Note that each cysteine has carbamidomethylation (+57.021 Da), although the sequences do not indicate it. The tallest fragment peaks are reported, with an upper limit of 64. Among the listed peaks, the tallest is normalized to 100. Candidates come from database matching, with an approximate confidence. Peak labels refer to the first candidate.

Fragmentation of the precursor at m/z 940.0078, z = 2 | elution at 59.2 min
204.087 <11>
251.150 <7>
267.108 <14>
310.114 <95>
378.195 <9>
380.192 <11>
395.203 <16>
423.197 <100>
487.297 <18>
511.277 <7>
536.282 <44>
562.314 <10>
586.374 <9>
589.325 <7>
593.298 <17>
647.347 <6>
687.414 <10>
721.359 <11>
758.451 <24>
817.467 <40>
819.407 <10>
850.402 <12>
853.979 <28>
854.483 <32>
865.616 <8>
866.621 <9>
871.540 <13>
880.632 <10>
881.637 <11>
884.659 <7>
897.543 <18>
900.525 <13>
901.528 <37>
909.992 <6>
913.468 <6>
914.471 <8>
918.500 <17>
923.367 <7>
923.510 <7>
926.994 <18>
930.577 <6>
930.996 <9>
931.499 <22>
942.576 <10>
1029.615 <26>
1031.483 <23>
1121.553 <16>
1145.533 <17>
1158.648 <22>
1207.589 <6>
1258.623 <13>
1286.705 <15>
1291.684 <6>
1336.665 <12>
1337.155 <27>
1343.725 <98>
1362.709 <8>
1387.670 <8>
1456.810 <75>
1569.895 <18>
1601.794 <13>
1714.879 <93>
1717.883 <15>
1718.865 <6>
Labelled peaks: [(487.297, "y5+"), (687.414, "y7+"), (758.451, "y8+"), (871.540, "y9+"), (942.576, "y10+"), (1158.648, "y12+"), (1286.705, "y13+"), (1343.725, "y14+"), (1456.810, "y15+"), (1569.895, "y16+"), (853.979, "y17++"), (310.114, "b2+"), (423.197, "b3+"), (536.282, "b4+"), (593.298, "b5+"), (721.359, "b6+"), (850.402, "b7+"), (1121.553, "b10+"), (395.203, "a3+"), (930.996, "p-H2O++"), (931.499, "p-NH3++"), (251.150, "internal HI"), (854.483, "y17++ M+1")]
Assignment: (carb)-EHIIGQESAIATVGAAIR
Estimated confidence: high, 99%
Molecular formula: C80H135N25O27
Mass error: +2.7 ppm
Matched intensity: 55%
Bond coverage: 12 of 17
Source protein: Mitochondrial disaggregase (CLPB, Q9H078)
Protein's organism: Homo sapiens
Neutral mass: 1878.001 Da

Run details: Taxonomy: Homo sapiens. Recorded for this sample: strain: BT-474; material: cultured breast cancer cells; extract: full proteome, hydrophilic strong anion exchange fractionation; fraction: 7. Protease for the digest: trypsin. Precursors were fragmented using HCD.